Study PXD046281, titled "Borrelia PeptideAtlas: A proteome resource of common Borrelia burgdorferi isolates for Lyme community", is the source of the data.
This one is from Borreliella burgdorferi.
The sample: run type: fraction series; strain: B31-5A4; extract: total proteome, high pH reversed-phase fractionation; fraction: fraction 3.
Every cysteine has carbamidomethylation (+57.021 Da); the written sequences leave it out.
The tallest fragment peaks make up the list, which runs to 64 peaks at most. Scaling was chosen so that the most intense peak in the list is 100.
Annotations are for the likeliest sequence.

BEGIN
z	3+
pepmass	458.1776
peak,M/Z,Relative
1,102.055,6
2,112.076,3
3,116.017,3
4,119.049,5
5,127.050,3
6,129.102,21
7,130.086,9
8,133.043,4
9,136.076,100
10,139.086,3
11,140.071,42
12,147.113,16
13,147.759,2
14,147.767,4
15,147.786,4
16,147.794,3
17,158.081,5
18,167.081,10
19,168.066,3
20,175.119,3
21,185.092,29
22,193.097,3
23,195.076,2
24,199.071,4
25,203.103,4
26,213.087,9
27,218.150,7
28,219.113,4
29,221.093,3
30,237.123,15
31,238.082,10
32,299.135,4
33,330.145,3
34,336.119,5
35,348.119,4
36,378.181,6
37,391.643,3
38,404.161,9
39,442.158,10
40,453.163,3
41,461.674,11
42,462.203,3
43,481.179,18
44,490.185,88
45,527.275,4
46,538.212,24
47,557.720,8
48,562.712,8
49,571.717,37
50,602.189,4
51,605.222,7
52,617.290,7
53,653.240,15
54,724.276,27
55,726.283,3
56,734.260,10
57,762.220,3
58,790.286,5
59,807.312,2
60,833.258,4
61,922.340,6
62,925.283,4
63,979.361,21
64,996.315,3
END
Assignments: none made
Candidate sequences: unidentified
Precursor neutral mass: 1371.511 Da